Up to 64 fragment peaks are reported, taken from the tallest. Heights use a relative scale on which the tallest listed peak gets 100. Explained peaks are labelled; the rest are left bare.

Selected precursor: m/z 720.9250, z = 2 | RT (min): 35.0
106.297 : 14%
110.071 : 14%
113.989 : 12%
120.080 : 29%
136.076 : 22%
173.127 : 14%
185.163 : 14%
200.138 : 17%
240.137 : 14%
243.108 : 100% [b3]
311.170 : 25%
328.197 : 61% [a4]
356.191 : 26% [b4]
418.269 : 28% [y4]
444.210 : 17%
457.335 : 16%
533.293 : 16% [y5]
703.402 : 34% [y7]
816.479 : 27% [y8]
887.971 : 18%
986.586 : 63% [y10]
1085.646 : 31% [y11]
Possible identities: {"AGNIVGIIGIDSALK": 0.99}
Modified residues: none | Elemental formula: C64H113N17O20 | Precursor mass error: +0.5 ppm | Share of listed intensity explained: 63% | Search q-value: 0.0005 | Protein match: Elongation factor 2 (H312_02739, A0A059EXU3) | Order not fixed by the main ion series: A1-N3, G6-I7, G9-I10, S12-K15

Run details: The sample was taken from Anncaliia algerae. The digestion used trypsin. Spectra from Q Exactive HF, fragmentation method HCD.